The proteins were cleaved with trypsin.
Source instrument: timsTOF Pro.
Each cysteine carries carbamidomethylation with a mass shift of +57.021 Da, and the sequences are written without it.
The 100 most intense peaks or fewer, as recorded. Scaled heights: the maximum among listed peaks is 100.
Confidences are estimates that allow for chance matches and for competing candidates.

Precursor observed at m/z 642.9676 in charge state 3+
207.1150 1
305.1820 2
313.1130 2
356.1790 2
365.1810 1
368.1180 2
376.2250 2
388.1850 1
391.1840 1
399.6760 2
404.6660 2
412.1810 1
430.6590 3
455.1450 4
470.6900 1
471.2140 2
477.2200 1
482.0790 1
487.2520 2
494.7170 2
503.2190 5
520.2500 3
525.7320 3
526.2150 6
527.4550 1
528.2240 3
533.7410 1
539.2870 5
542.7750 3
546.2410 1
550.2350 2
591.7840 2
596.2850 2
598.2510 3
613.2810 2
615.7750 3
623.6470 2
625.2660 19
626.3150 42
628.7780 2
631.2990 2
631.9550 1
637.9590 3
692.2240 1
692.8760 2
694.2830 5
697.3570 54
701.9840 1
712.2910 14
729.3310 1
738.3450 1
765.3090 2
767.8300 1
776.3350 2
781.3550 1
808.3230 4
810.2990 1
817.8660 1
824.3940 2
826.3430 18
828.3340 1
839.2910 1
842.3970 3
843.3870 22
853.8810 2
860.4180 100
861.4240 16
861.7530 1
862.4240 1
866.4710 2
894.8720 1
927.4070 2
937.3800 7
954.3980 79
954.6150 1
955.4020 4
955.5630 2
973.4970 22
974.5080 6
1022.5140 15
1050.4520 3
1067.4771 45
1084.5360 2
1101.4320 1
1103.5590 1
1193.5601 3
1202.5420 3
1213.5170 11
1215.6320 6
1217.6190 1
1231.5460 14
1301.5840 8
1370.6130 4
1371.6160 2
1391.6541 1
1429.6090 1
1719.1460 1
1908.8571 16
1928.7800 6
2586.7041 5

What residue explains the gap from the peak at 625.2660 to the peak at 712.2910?
Gap: 87.0250 | Match: serine (S) | Residue mass: 87.0320

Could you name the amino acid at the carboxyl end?
K = lysine.

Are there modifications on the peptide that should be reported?
None.

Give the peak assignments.
305.1820	y3
368.1180	b3
376.2250	y4
404.6660	b8-18^2
455.1450	b4
487.2520	y9^2
525.7320	b10-17^2
539.2870	y5
542.7750	y10-17^2
615.7750	b11^2
625.2660	b6
626.3150	y6
694.2830	b7-18
697.3570	y7
712.2910	b7
767.8300	b14-17^2
776.3350	b14^2
808.3230	b8-18
826.3430	b8
842.3970	y8-18
843.3870	y8-17
853.8810	b16-17^2
860.4180	y8
861.4240	y8 isotope
862.4240	y8 2nd isotope
937.3800	b9-17
954.3980	b9
955.4020	b9 isotope
973.4970	y9
974.5080	y9 isotope
1050.4520	b10-17
1067.4771	b10
1084.5360	y10-17
1213.5170	b11-17
1301.5840	b12
1370.6130	b13-18
1371.6160	b13-18 isotope

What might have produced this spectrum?
1. DDHSAVSNQLYASYATGK (0.99)

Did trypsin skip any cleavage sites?
No missed sites.